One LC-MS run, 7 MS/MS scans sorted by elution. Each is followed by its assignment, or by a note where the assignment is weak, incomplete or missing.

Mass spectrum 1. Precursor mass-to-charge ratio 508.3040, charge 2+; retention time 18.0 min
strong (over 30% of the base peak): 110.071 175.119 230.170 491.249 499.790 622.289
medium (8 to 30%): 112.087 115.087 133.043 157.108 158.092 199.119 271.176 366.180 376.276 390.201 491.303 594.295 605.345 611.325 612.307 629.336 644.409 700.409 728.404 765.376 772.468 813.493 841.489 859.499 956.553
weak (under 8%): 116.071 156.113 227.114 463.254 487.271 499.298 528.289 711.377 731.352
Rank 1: RSQGVTVLR
How sure: high, 99%
Modifications: none
Error: +0.0 ppm
From protein: Alpha-methylacyl-CoA racemase (Amacr, O09174)
Order not fixed by the main ion series: G4-V5
Marked peaks:
mz,ion
175.12,y1
499.79,p-17^2+
728.40,b7
700.41,a7
813.49,a8
859.50,y8
629.34,b6
644.41,y6
158.09,y1-17
112.09,imm. R-17
841.49,b8
772.47,y7
271.18,y2-17
611.33,b6-18
612.31,b6-17
157.11,y1-18
499.30,p-18^2+
528.29,b5
227.11,b2-17
711.38,b7-17

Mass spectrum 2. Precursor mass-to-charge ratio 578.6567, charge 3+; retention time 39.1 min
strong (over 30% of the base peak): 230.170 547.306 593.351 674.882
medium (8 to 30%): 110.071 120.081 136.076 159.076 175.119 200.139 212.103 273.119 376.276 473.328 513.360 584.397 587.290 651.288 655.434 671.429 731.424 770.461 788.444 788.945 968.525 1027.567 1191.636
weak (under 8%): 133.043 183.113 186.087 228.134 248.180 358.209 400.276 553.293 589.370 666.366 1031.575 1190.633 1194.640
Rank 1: SANIYPNFRPTPK(tmt)
How sure: high, 99%
Modifications: a TMT 6/10/11-plex tag on K13
Error: +1.1 ppm
From protein: NADH dehydrogenase [ubiquinone] 1 beta subcomplex subunit 4 (Ndufb4, Q9CQC7)
Order not fixed by the main ion series: S1-A2, P6-R9, P10-T11
Marked peaks:
mz,ion
593.35,y8^2+
674.88,y9^2+
230.17,tag ion
273.12,b3
671.43,y4
200.14,int NI-28
159.08,b2
473.33,y2
376.28,y1
136.08,imm. Y
788.95,y11^2+ iso1
788.44,y11^2+
731.42,y10^2+
120.08,imm. F
212.10,int PN
666.37,y9-17^2+
228.13,int NI
186.09,int AN

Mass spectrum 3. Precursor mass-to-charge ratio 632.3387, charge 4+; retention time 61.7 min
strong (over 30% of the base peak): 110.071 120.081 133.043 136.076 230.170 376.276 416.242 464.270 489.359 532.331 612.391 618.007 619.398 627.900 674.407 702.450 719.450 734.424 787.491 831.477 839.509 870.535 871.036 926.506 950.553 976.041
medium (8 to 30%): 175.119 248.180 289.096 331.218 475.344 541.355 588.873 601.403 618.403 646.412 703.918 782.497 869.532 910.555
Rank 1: (tmt)-FSPLLYC(cam)QSQELPN(deam)GSVK(tmt)
How sure: fairly high, 85%
Modifications: a TMT 6/10/11-plex tag on the N-terminus, carbamidomethylation on C7, deamidation on N14 and a TMT 6/10/11-plex tag on K18
Error: +0.6 ppm
From protein: Na(+)/H(+) exchange regulatory cofactor NHE-RF3 (Pdzk1, Q9JIL4)
Order not fixed by the main ion series: F1-S2, P3-L4, C7-L12, G15-S16
Marked peaks:
mz,ion
376.28,y1
787.49,b5
674.41,b4
831.48,y6
136.08,imm. Y
416.24,y6^2+
734.42,y5
230.17,tag ion
619.40,y4
120.08,imm. F
464.27,b2
133.04,imm. C(cam)
950.55,b6
646.41,a4
475.34,y2
289.10,int C(cam)Q

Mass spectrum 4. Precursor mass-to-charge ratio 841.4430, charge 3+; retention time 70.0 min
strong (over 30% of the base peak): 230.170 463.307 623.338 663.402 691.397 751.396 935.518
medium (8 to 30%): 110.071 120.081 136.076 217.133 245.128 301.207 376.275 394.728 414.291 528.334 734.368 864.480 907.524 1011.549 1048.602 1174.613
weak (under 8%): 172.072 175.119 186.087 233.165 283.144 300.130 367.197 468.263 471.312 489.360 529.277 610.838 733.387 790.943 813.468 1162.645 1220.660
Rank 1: (tmt)-AIGGYPFLN(deam)GQYFIQC(cam)SK(tmt)
How sure: medium, 80%
Competing matches: (tmt)-AIGGYPFLNGQ(deam)YFIQC(cam)SK(tmt), very low, 5%
From protein: Napsin-A (Napsa, O09043)
Marked peaks (first sequence):
mz,ion
691.40,b5
935.52,b7
751.40,y4
623.34,y3
230.17,tag ion
463.31,y2
663.40,a5
864.48,y5
376.28,y1
136.08,imm. Y
528.33,b4
1011.55,y6
120.08,imm. F
1048.60,b8
734.37,y4-17
414.29,b2
301.21,b1
907.52,a7
1174.61,y7
245.13,int PF
217.13,int PF-28
367.20,y4-18^2+
471.31,b3
186.09,int GQ
1220.66,b10
733.39,y4-18

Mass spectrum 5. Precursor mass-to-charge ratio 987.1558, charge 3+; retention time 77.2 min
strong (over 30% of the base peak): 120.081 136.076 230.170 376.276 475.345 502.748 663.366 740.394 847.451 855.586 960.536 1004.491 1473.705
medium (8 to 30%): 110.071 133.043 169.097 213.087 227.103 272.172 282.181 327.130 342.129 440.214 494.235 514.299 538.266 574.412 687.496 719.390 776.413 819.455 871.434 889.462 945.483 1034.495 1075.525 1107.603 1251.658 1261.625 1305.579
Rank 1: (tmt)-VNFEGALFSGYAPDGGLYMPEELPR isolated at M+1
How sure: high, 99%
Modifications: a TMT 6/10/11-plex tag on the N-terminus
From protein: Threonine synthase-like 2 (Thnsl2, Q80W22)
Order not fixed by the main ion series: V1-E4, S9-G10, Y11-A12, P13-D14, G15-L17, P20-E21, E22-L23, P24-R25
Marked peaks:
mz,ion
120.08,imm. F
847.45,b6
960.54,b7
136.08,imm. Y
740.39,y6
1473.71,y13
230.17,tag ion
776.41,b5
1261.63,y11
1034.50,y8
871.43,y7
1251.66,b10
272.17,y2
169.10,int AP
719.39,b4
227.10,int PE
327.13,int PDGG
1107.60,b8
819.46,a6
213.09,int PD
514.30,y4
440.21,int PDGGL

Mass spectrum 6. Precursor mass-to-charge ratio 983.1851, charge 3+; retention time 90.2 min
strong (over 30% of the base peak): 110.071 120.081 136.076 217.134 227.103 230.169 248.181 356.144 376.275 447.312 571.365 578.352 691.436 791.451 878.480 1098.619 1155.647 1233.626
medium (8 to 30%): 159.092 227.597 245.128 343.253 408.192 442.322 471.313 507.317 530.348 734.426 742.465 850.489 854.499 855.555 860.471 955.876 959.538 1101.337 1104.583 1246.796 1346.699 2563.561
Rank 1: (tmt)-IVEYGSPEELLSNMGPFYLMAK(tmt) isolated at M+1
How sure: high, 99%
Modifications: a TMT 6/10/11-plex tag on the N-terminus and a TMT 6/10/11-plex tag on K22
Order not fixed by the main ion series: P7-E8, L11-M14, P16-F17
Marked peaks:
mz,ion
878.48,b6
578.35,y3
376.28,y1
230.17,tag ion
1233.63,b9
691.44,y4
356.14,int PEE
120.08,imm. F
447.31,y2
791.45,b5
1155.65,y8
1098.62,y7
136.08,imm. Y
571.37,b3
227.10,int PE
217.13,int PF-28
1346.70,b10
854.50,y5
1104.58,b8
442.32,b2
245.13,int PF
734.43,b4
860.47,b6-18
343.25,b1
850.49,a6
408.19,int PFY

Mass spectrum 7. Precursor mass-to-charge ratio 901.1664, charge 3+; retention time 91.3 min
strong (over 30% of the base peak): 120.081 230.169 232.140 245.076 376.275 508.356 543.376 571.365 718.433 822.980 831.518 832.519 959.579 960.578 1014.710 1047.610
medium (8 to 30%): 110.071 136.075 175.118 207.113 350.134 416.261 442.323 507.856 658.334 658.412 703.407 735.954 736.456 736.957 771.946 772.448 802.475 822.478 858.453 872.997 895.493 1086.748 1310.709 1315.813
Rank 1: (tmt)-NANELSVLK(tmt)DEVLEVLEDGR isolated at M+1
How sure: medium, 70%
Marked peaks:
mz,ion
230.17,tag ion
232.14,y2
772.45,b10^2+ iso1
175.12,y1
771.95,b10^2+
658.33,b4
858.45,b6

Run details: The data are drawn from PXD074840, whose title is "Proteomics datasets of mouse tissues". Source species: Mus musculus. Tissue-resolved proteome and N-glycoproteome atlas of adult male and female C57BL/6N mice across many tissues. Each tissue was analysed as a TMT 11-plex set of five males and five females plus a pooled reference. Experimental condition: strain: C57BL/6N; sex: male and female mixed in TMT set. The proteins had been digested by trypsin. Instrument and fragmentation method: Orbitrap Exploris 240, HCD.